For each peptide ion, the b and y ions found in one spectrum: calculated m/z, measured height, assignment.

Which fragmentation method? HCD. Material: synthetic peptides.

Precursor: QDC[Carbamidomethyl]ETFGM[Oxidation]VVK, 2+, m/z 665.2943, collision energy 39
(147.113, 100) y1, (244.093, 59) b2, (246.181, 80) y2, (345.250, 33) y3, (404.123, 14) b3,
(492.285, 11) y4, (549.307, 56) y5, (696.375, 35) y6, (797.423, 26) y7, (926.465, 3) y8,
(1086.496, 4) y9

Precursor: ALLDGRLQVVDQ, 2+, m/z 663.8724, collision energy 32
(147.076, 55) y1, (185.128, 38) b2, (262.103, 100) y2, (298.213, 4) b3, (361.172, 11) y3,
(413.239, 2) b4, (434.256, 8) b8 2+, (460.240, 4) y4, (483.790, 4) b9 2+, (588.299, 1) y5,
(626.362, 9) b6, (739.446, 6) b7, (857.484, 1) y7, (867.505, 42) b8, (914.505, 20) y8,
(966.573, 62) b9, (1029.532, 40) y9, (1065.641, 71) b10, (1142.616, 37) y10, (1180.668, 38) b11

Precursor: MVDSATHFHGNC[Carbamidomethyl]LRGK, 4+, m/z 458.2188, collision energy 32
(147.113, 12) y1, (231.116, 27) b2, (317.179, 5) y5 2+, (346.143, 4) b3, (360.235, 12) y3,
(363.519, 2) y9 3+, (374.200, 4) y6 2+, (402.711, 25) y7 2+, (409.205, 23) y10 3+, (442.888, 20) y11 3+,
(466.567, 23) y12 3+, (471.240, 47) y8 2+, (473.319, 15) y4, (495.577, 43) y13 3+, (533.920, 65) y14 3+,
(544.775, 52) y9 2+, (566.943, 8) y15 3+, (613.304, 86) y10 2+, (633.350, 22) y5, (663.828, 95) y11 2+,
(699.346, 82) y12 2+, (742.862, 83) y13 2+, (747.393, 20) y6, (800.376, 100) y14 2+, (804.414, 87) y7,
(941.473, 63) y8, (1088.542, 34) y9, (1225.601, 4) y10

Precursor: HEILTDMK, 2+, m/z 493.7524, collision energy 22
(147.113, 13) y1, (267.109, 31) b2, (278.153, 100) y2, (380.193, 8) b3, (393.180, 1) y3,
(493.277, 11) b4, (594.325, 3) b5, (607.312, 8) y5, (709.352, 99) b6, (720.396, 32) y6,
(840.392, 10) b7, (849.439, 23) y7

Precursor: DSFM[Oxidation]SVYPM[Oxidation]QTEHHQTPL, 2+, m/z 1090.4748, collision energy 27
(229.155, 4) y2, (350.135, 1) b3, (497.170, 4) b4, (584.202, 2) b5, (595.320, 1) y5,
(667.812, 1) y11 2+, (683.271, 3) b6, (732.379, 1) y6, (749.343, 3) y12 2+, (846.334, 2) b7,
(915.911, 2) y15 2+, (925.877, 2) b15 2+, (962.469, 1) y8, (976.401, 7) b16 2+, (1032.961, 1) y17 2+,
(1090.528, 100) y9, (1334.616, 8) y11, (1497.679, 2) y12

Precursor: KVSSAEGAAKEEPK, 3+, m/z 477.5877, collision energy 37
(147.113, 23) y1, (244.166, 100) y2, (479.746, 10) y9 2+, (502.251, 21) y4, (515.264, 13) y10 2+,
(558.780, 13) y11 2+, (602.296, 33) y12 2+, (630.346, 23) y5, (701.383, 30) y6, (829.441, 51) y8,
(958.484, 23) y9, (1029.521, 14) y10

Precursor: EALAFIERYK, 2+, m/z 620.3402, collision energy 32
(147.113, 6) y1, (201.087, 65) b2, (310.176, 4) y2, (314.171, 36) b3, (354.706, 1) y5 2+,
(385.208, 11) b4, (428.240, 17) y6 2+, (463.758, 20) y7 2+, (466.277, 16) y3, (520.300, 28) y8 2+,
(532.277, 5) b5, (555.819, 9) y9 2+, (595.320, 36) y4, (645.361, 1) b6, (708.404, 63) y5,
(855.472, 100) y6, (926.509, 86) y7, (930.504, 4) b8, (1039.594, 20) y8, (1093.568, 3) b9,
(1110.631, 2) y9

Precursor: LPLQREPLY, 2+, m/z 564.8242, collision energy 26
(182.081, 19) y1, (211.144, 14) b2, (295.165, 8) y2, (324.228, 4) b3, (369.219, 2) b6 2+,
(392.218, 6) y3, (417.745, 19) b7 2+, (452.287, 1) b4, (459.756, 6) y7 2+, (474.287, 31) b8 2+,
(508.282, 100) y8 2+, (521.261, 1) y4, (608.388, 1) b5, (677.362, 6) y5, (737.430, 11) b6,
(805.420, 15) y6, (834.483, 4) b7, (918.504, 27) y7, (947.567, 8) b8, (1015.557, 13) y8

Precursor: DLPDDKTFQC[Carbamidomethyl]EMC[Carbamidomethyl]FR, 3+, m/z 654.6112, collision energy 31
(175.119, 16) y1, (229.118, 32) b2, (322.187, 6) y2, (482.218, 19) y3, (613.258, 26) y4,
(703.804, 10) y10 2+, (742.301, 20) y5, (761.318, 44) y11 2+, (818.831, 46) y12 2+, (867.358, 100) y13 2+,
(902.332, 36) y6, (1030.390, 15) y7, (1177.459, 17) y8, (1278.506, 19) y9

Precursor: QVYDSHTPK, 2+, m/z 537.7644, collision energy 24
(147.113, 3) y1, (228.134, 40) b2, (244.166, 34) y2, (345.213, 6) y3, (424.201, 24) y7 2+,
(473.735, 4) y8 2+, (569.304, 13) y5, (684.331, 17) y6, (831.363, 9) b7, (847.394, 100) y7,
(946.463, 4) y8

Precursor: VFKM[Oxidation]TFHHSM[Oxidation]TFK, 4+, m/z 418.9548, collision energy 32
(147.113, 100) y1, (247.144, 10) b2, (294.181, 57) y2, (315.152, 4) y5 2+, (348.841, 2) b8 3+,
(350.832, 3) y8 3+, (375.239, 2) b3, (383.681, 81) y6 2+, (395.229, 33) y3, (452.211, 60) y7 2+,
(476.225, 54) y11 3+, (522.758, 5) b8 2+, (525.248, 76) y12 3+, (525.745, 25) y8 2+, (542.264, 16) y4,
(576.269, 36) y9 2+, (629.296, 68) y5, (639.792, 3) b10 2+, (649.786, 77) y10 2+, (713.834, 23) y11 2+,
(766.355, 56) y6, (770.391, 2) b6, (903.414, 12) y7, (907.449, 2) b7, (1050.483, 4) y8,
(1151.530, 2) y9